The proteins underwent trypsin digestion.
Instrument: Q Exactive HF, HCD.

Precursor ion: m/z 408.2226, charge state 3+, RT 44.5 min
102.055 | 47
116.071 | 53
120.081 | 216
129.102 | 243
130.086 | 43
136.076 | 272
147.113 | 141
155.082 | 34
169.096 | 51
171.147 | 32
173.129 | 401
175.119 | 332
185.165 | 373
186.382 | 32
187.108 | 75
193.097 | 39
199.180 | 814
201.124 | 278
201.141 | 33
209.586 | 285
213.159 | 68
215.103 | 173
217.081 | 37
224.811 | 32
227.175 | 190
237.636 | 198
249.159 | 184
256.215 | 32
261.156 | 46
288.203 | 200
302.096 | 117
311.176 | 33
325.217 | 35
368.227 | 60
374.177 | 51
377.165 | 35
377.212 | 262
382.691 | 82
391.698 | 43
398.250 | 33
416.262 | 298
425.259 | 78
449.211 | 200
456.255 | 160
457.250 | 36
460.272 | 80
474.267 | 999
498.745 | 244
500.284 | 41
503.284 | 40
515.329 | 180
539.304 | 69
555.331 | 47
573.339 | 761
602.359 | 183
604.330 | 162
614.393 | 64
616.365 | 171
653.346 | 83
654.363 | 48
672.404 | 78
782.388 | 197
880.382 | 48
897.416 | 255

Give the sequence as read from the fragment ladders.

Neutral mass 1221.646 Da (precursor m/z 408.2226, 3+).

y series (read from the C-terminus; start 19.018, water plus a proton):
y1 175.119: +156.101 = R
y2 288.203: +113.084 = L/I
y3 425.259: +137.056 = H
y4 539.304: +114.045 = N
y5 653.346: +114.042 = N
y6 782.388: +129.042 = E
y7 897.416: +115.028 = D
MH+ minus the last y ion: 325.24 = a gap of unknown composition

The steps fix [325.24 Da]DENNHLR, where a mass stands for residues that they leave open. Each L may be isoleucine.

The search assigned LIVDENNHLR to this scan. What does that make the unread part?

325.24 = LIV (calculated 325.237)
Its calculated mass is 1221.647 Da, and the precursor gives 1221.646.

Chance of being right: 0.99
Ion assignments: 102.06 = immonium E; 175.12 = y1; 199.18 = a2; 227.18 = b2; 288.20 = y2; 382.69 = y6-H2O(2+); 391.70 = y6(2+); 425.26 = y3; 449.21 = y7(2+); 498.75 = y8(2+); 539.30 = y4; 653.35 = y5; 782.39 = y6; 880.38 = y7-NH3; 897.42 = y7